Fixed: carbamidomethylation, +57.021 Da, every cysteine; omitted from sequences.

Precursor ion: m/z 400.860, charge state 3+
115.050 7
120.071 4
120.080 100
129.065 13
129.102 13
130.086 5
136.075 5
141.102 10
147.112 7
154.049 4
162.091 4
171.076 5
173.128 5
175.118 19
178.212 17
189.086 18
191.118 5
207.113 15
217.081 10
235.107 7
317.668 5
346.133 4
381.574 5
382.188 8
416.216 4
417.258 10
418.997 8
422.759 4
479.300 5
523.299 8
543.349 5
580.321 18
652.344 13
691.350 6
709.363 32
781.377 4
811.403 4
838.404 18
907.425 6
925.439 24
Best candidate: GAFSEEYK(+114.04)R (prob. 0.99)
Share of listed intensity explained: 65%
Bonds covered: 7 of 8
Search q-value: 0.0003
Precursor neutral mass: 1199.558 Da
Order not fixed by the main ion series: G1-A2
Marked peaks:
175.118  y1
417.258  y2
580.321  y3
709.363  y4
838.404  y5
925.439  y6
129.065  b2
691.350  y4-H2O
907.425  y6-H2O
189.086  internal SE-CO
207.113  internal FS-CO
217.081  internal SE
235.107  internal FS
120.080  Imm-F
136.075  Imm-Y

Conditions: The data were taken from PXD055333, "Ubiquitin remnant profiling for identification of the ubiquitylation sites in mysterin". Organism(s): Homo sapiens. The protease here was trypsin. The measurements used Orbitrap Fusion Lumos as the mass spectrometer and HCD for fragmentation.